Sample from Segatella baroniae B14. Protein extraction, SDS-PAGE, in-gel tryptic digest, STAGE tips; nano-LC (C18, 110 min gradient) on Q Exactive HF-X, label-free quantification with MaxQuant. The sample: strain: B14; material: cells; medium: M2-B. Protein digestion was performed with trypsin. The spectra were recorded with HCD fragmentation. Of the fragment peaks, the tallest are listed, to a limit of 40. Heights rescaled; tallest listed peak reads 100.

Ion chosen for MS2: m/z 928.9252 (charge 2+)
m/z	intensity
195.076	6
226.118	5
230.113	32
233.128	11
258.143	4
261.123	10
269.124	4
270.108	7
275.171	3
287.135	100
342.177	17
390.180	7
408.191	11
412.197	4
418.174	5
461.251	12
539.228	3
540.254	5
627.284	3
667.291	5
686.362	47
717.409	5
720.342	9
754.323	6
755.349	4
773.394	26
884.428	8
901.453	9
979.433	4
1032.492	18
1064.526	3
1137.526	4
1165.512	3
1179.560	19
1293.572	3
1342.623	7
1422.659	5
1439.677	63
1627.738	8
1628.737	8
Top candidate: TQGMPYFMQSPQWQK
Chance of being right: 99%
Modified residues: none
Molecular formula: C84H121N21O23S2
Calculated mass: 1855.8386 Da
Precursor error: -1.5 ppm
Matched intensity: 90%
Backbone bonds with an ion: 11 of 14
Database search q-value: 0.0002
From protein: YARHG domain-containing protein (PBR_0857, D8E0N2)
Measured neutral mass: 1855.836 Da
Peak assignments:
  275.171 y(2)
  461.251 y(3)
  686.362 y(5)
  773.394 y(6)
  901.453 y(7)
  1032.492 y(8)
  1179.560 y(9)
  1342.623 y(10)
  1439.677 y(11)
  720.342 y(11) 2+
  1627.738 y(13)
  230.113 b(2)
  287.135 b(3)
  418.174 b(4)
  258.143 y(2)-NH3
  884.428 y(7)-NH3
  1422.659 y(11)-NH3
  269.124 b(3)-H2O
  270.108 b(3)-NH3
  390.180 a(4)
  226.118 internal PQ
  233.128 internal PY-CO
  261.123 internal PY
  408.191 internal PYF
  412.197 internal PQW
  539.228 internal MPYF
  540.254 internal PQWQ
  667.291 internal PYFMQ
  754.323 internal PYFMQS
  1628.737 y(13) M+1